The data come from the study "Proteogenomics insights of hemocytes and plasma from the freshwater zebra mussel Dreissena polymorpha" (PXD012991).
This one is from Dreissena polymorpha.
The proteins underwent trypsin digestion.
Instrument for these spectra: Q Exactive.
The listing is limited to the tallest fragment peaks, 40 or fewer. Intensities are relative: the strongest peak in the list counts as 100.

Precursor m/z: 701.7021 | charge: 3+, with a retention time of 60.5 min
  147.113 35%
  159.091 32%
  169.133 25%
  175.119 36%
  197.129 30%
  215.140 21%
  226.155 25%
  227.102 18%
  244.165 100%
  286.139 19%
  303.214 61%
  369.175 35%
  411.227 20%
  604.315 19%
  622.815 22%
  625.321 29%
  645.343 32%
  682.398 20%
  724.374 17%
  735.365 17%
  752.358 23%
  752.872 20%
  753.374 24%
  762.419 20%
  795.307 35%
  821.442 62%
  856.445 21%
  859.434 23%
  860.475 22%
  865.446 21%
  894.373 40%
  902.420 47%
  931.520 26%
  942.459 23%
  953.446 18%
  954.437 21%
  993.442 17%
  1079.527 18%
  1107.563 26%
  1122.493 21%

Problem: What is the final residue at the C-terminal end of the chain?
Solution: Lysine, K.

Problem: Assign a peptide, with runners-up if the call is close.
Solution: GLDTDHLIIEHIM(+15.99)VNAAPK - secure

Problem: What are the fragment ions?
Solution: 147.113: y1, 244.165: y2, 286.139: b3, 752.358: b7, 865.446: b8, 1107.563: b10, 622.815: b11^2, 752.872: b13^2, 859.434: b15^2, 226.155: y2-H2O, 369.175: b4-H2O, 753.374: b13^2 iso1

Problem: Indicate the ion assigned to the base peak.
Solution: Peak at m/z 244.165, assigned y2: the last 2 residues (PK), charge 1+.